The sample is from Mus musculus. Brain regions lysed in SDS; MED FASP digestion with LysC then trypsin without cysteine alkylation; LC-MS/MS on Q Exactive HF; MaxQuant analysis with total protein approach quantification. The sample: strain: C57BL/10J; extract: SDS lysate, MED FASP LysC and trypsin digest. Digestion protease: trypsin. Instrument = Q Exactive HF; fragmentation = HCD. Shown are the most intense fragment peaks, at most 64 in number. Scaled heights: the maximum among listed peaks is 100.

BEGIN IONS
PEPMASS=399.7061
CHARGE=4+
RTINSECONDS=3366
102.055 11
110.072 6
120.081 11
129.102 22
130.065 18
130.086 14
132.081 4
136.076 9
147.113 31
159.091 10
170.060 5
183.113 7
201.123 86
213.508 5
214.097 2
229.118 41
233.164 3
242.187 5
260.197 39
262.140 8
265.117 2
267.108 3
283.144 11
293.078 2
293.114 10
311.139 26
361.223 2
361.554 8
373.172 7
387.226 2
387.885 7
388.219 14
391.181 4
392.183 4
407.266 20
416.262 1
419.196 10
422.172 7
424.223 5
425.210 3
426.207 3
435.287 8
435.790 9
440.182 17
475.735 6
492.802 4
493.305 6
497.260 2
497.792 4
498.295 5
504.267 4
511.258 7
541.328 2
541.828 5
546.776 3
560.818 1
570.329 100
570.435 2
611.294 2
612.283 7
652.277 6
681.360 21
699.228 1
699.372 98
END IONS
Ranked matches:
1) HEGLERDLAALEDK	90%
Mods: none
Monoisotopic mass: 1594.7951 Da
Precursor error: +0.1 ppm
Backbone bonds with an ion: 8 of 13
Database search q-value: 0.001
Protein match: Spectrin alpha chain, non-erythrocytic 1 (Sptan1, P16546)
Precursor neutral mass: 1594.795 Da
Peaks accounted for: E immonium = 102.055, H immonium = 110.072, y1-H2O = 129.102, y1-NH3 = 130.086, y1 = 147.113, y2 = 262.140, b2 = 267.108, y3-H2O = 373.172, y3 = 391.181, b7²⁺ = 419.196, b8²⁺ = 475.735, y4 = 504.267, b9²⁺ = 511.258, b10²⁺ = 546.776